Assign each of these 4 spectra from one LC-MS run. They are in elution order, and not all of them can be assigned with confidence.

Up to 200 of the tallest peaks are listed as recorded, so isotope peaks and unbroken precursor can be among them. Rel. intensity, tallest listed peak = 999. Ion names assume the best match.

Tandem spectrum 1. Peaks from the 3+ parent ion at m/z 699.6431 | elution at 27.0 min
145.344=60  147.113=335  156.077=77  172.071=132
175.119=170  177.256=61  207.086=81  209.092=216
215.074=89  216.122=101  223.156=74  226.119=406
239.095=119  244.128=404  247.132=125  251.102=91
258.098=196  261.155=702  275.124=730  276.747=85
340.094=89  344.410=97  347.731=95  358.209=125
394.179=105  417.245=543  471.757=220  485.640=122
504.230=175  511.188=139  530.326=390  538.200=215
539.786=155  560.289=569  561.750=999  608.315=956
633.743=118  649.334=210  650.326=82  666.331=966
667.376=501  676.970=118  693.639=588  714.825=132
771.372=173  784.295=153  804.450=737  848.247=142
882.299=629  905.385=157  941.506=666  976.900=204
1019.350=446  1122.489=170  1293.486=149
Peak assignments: 147.113 -> y(1), 261.155 -> y(2), 417.245 -> y(4), 530.326 -> y(5), 804.450 -> y(7), 941.506 -> y(8), 539.786 -> y(9)^2+, 608.315 -> y(10)^2+, 172.071 -> b(2), 538.200 -> b(5), 882.299 -> b(8), 1019.350 -> b(9), 784.295 -> b(13)^2+, 244.128 -> y(2)-NH3, 714.825 -> y(12)-NH3^2+, 693.639 -> p-H2O^3+, 247.132 -> HH-CO internal, 275.124 -> HH internal
Ranked matches:
#1 GNDNHNN[+0.9840]DHHHHHLGVNK (low)
#2 GNDNHN[+0.9840]NDHHHHHLGVNK (low)
#3 GNDN[+0.9840]HNNDHHHHHLGVNK (very low)

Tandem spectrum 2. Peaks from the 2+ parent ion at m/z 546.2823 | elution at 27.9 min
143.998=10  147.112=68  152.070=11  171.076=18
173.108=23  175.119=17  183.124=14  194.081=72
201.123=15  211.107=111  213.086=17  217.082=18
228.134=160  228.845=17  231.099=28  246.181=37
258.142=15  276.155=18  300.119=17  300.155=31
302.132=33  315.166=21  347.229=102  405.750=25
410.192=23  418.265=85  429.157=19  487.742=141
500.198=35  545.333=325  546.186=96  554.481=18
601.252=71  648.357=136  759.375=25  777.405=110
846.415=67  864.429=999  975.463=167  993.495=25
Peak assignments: 147.112 -> y(1), 246.181 -> y(2), 347.229 -> y(3), 418.265 -> y(4), 648.357 -> y(6), 777.405 -> y(7), 864.429 -> y(8), 228.134 -> b(2), 315.166 -> b(3), 846.415 -> y(8)-H2O, 975.463 -> y(9)-NH3, 487.742 -> y(9)-H2O^2+, 211.107 -> b(2)-NH3, 201.123 -> TV internal, 213.086 -> ET-H2O internal, 217.082 -> SE internal, 231.099 -> ET internal, 302.132 -> TEA internal
Ranked matches:
#1 VQSETEATVK (very high)

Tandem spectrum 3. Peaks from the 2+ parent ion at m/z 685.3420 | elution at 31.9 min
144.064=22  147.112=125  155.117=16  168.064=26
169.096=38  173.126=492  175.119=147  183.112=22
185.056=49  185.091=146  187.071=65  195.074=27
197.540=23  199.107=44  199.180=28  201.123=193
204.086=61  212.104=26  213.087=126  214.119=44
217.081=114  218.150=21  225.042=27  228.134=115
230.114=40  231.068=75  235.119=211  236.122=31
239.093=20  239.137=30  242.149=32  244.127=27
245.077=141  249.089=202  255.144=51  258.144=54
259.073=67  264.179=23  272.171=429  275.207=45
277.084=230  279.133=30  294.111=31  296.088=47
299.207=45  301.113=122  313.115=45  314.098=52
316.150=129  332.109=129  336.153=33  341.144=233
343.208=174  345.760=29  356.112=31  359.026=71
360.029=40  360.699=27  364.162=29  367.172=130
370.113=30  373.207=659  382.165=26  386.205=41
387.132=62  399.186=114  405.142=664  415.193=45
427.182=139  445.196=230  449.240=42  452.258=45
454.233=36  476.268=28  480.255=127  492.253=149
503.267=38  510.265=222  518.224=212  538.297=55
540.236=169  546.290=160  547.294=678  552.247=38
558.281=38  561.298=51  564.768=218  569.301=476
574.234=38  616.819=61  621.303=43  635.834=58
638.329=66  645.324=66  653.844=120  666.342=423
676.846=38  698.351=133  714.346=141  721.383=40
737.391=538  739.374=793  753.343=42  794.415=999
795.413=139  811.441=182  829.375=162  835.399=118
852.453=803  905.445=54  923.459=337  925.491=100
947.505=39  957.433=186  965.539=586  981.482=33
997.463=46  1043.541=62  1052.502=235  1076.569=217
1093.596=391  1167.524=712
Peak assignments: 147.112 -> y(1), 373.207 -> y(3), 510.265 -> y(4), 638.329 -> y(5), 739.374 -> y(6), 852.453 -> y(7), 965.539 -> y(8), 1093.596 -> y(9), 277.084 -> b(2), 405.142 -> b(3), 518.224 -> b(4), 258.144 -> y(2)-H2O, 492.253 -> y(4)-H2O, 621.303 -> y(5)-NH3, 1076.569 -> y(9)-NH3, 538.297 -> y(9)-H2O^2+, 213.087 -> b(2)-CH4SO, 259.073 -> b(2)-H2O, 341.144 -> b(3)-CH4SO, 387.132 -> b(3)-H2O, 714.346 -> b(6)-H2O, 249.089 -> a(2), 364.162 -> HPE internal, 367.172 -> TQH internal, 480.255 -> LTQH internal
Ranked matches:
#1 M[+15.9949]EQLLTQHPEK (very high)

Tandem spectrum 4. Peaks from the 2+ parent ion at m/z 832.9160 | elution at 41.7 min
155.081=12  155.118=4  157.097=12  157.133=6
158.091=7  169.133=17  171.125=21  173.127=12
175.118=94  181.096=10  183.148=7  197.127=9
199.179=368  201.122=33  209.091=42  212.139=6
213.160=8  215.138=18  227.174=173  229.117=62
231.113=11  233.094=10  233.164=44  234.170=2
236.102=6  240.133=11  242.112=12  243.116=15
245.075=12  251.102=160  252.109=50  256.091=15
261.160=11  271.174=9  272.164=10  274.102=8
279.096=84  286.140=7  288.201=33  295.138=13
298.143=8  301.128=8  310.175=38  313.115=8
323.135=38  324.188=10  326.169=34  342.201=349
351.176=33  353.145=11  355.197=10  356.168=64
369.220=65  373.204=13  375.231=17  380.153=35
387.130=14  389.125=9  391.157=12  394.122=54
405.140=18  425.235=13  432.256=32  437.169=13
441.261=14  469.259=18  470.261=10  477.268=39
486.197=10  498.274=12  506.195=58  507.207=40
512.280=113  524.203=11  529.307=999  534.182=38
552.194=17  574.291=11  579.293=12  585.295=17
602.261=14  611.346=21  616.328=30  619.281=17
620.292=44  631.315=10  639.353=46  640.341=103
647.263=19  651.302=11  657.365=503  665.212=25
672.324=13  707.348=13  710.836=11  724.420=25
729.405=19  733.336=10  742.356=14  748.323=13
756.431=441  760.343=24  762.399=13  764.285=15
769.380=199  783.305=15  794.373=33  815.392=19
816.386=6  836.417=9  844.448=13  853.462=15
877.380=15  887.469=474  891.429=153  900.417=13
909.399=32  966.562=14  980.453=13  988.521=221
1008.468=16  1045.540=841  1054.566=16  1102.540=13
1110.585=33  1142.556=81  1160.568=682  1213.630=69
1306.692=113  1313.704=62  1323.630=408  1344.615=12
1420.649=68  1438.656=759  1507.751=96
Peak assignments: 175.118 -> y(1), 288.201 -> y(2), 375.231 -> y(3), 432.256 -> y(4), 529.307 -> y(5), 657.365 -> y(6), 756.431 -> y(7), 887.469 -> y(8), 988.521 -> y(9), 1045.540 -> y(10), 1160.568 -> y(11), 1323.630 -> y(12), 1438.656 -> y(13), 227.174 -> b(2), 342.201 -> b(3), 620.292 -> b(5), 909.399 -> b(8), 1008.468 -> b(9), 158.091 -> y(1)-NH3, 271.174 -> y(2)-NH3, 512.280 -> y(5)-NH3, 639.353 -> y(6)-H2O, 640.341 -> y(6)-NH3, 1142.556 -> y(11)-H2O, 1420.649 -> y(13)-H2O, 324.188 -> b(3)-H2O, 760.343 -> b(7)-H2O, 199.179 -> a(2), 155.081 -> PG internal, 173.127 -> SI-CO internal, 201.122 -> SI internal, 229.117 -> LD internal, 231.113 -> MV internal, 233.094 -> TM internal, 242.112 -> PGS internal, 251.102 -> DY-CO internal, 256.091 -> DGT-H2O internal, 274.102 -> DGT internal, 279.096 -> DY internal, 355.197 -> PGSI internal, 394.122 -> DYD internal, 405.140 -> DGTM internal, 507.207 -> LDYD internal
Ranked matches:
#1 LLDYDGTMVQPGSIR (very high)

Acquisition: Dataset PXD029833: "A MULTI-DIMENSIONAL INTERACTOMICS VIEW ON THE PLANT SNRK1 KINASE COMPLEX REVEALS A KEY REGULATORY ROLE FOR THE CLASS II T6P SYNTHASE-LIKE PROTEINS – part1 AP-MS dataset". Species sampled: Arabidopsis thaliana. Digested with trypsin.